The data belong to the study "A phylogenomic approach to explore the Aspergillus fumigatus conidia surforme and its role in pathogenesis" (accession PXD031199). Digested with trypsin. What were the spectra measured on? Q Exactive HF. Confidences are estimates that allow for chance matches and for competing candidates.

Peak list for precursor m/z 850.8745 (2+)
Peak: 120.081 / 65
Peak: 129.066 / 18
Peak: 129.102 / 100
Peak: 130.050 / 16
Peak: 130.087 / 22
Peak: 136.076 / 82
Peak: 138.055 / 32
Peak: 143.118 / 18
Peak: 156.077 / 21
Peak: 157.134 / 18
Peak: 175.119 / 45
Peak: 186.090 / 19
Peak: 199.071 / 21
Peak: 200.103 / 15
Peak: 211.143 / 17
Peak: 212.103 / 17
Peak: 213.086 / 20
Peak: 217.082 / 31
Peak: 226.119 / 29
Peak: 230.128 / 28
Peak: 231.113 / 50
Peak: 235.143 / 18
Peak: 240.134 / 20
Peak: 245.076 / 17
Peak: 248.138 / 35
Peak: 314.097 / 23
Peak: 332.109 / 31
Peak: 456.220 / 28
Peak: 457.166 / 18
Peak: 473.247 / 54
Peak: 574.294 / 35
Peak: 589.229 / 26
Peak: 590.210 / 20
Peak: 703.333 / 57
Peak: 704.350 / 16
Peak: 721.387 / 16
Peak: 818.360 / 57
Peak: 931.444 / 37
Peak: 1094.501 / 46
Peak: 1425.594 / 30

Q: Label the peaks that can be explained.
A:
175.119,y1
473.247,y4
574.294,y5
703.333,y6
818.360,y7
931.444,y8
1094.501,y9
1425.594,y12
456.220,y4-NH3
589.229,b5-H2O
590.210,b5-NH3
248.138,a2
199.071,internal SE-H2O
212.103,internal PN
217.082,internal SE
245.076,internal ED
314.097,internal SED-H2O
332.109,internal SED
120.081,imm(F)
136.076,imm(Y)

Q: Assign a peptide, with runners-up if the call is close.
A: QFSEDYLDETPNSR [high, 99%]

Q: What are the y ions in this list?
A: y1, y4, y5, y6, y7, y8, y9 and y12.

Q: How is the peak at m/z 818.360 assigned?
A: m/z 818.360, ion y7, the last 7 residues (DETPNSR), charge 1+.